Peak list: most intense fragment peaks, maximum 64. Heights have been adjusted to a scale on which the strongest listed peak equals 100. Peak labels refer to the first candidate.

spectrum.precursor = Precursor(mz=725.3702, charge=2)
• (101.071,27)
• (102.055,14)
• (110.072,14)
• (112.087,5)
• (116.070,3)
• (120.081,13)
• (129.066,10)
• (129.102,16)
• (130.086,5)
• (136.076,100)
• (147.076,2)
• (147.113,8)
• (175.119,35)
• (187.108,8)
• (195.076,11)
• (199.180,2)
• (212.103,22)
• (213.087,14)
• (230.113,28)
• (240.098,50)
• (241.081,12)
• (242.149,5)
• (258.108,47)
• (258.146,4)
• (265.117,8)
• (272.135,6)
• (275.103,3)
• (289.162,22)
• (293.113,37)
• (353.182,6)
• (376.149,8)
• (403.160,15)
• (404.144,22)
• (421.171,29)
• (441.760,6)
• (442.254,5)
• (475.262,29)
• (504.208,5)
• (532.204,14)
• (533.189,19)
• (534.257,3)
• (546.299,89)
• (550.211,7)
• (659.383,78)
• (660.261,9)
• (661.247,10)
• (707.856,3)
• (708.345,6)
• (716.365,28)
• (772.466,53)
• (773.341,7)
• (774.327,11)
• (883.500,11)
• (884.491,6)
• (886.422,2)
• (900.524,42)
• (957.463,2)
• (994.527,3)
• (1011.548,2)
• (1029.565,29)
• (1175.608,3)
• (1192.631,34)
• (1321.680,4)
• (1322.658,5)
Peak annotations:
- 175.119: y1
- 289.162: y2
- 475.262: y3
- 546.299: y4
- 659.383: y5
- 772.466: y6
- 900.524: y7
- 1029.565: y8
- 1192.631: y9
- 1321.680: y10
- 258.108: b2
- 421.171: b3
- 550.211: b4
- 272.135: y2-NH3
- 883.500: y7-NH3
- 442.254: y7-NH3++
- 1011.548: y8-H2O
- 1175.608: y9-NH3
- 240.098: b2-H2O
- 241.081: b2-NH3
- 403.160: b3-H2O
- 404.144: b3-NH3
- 532.204: b4-H2O
- 533.189: b4-NH3
- 660.261: b5-H2O
- 661.247: b5-NH3
- 773.341: b6-H2O
- 774.327: b6-NH3
- 886.422: b7-H2O
- 957.463: b8-H2O
- 101.071: a1
- 230.113: a2
- 716.365: precursor-H2O++
- 242.149: QL internal
- 258.146: AK(cm) internal
- 265.117: EY-CO internal
- 275.103: EY-H2O internal
- 293.113: EY internal
- 534.257: YEQL internal
- 102.055: Imm-E
- 112.087: Imm-R-NH3
- 136.076: Imm-Y
Peptide call: QEYEQLIAK(cm)NR
Confidence in the match: 0.75

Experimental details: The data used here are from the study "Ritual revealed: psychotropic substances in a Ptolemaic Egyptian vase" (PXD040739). Sample conditions: material: archaeological vase residue (pulverized pottery); extract: SDS digest with trypsin (S-Trap). Digest: trypsin. Data were collected with HCD fragmentation on Q Exactive Plus.